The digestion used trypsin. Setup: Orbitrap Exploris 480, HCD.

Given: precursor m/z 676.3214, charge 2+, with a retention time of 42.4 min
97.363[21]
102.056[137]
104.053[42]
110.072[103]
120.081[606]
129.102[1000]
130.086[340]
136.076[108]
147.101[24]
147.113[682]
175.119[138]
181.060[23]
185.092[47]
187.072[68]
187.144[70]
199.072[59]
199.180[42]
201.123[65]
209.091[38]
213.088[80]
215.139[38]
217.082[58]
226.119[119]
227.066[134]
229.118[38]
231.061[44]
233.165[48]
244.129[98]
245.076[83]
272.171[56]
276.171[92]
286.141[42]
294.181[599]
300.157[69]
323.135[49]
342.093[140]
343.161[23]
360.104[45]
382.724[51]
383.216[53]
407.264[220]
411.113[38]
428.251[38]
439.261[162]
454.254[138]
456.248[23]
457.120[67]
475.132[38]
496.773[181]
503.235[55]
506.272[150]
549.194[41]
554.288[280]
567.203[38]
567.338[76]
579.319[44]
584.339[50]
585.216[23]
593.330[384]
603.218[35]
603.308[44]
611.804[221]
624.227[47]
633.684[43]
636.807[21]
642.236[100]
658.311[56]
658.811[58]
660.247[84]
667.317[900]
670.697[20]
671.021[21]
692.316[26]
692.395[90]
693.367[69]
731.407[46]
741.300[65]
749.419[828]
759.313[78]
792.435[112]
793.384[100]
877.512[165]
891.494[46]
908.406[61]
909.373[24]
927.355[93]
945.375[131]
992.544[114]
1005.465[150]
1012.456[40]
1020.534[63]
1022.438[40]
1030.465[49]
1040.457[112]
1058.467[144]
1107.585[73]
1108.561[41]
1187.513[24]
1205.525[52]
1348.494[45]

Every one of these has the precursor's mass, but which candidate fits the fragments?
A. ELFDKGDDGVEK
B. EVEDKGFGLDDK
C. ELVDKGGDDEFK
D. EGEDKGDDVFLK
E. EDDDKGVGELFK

(E)

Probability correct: 99%
Fragment ions: 102.056 = a1, 120.081 = imm F, 129.102 = y1-H2O, 130.086 = y1-NH3, 147.113 = y1, 187.072 = internal GE, 217.082 = a2, 227.066 = b2-H2O, 231.061 = internal DD, 244.129 = internal DK, 245.076 = b2, 276.171 = y2-H2O, 286.141 = internal VGE, 294.181 = y2, 300.157 = internal GEL, 342.093 = b3-H2O, 343.161 = internal GVGE, 360.104 = b3, 407.264 = y3, 439.261 = y8^2, 457.120 = b4-H2O, 475.132 = b4, 496.773 = y9^2, 554.288 = y10^2, 585.216 = b5-H2O, 593.330 = y5, 603.218 = b5, 611.804 = y11^2, 642.236 = b6-H2O, 660.247 = b6, 667.317 = p-H2O^2, 692.395 = y6, 731.407 = y7-H2O, 741.300 = b7-H2O, 749.419 = y7, 759.313 = b7, 877.512 = y8, 927.355 = b9-H2O, 945.375 = b9, 992.544 = y9, 1030.465 = a10, 1040.457 = b10-H2O, 1058.467 = b10, 1107.585 = y10, 1187.513 = b11-H2O, 1205.525 = b11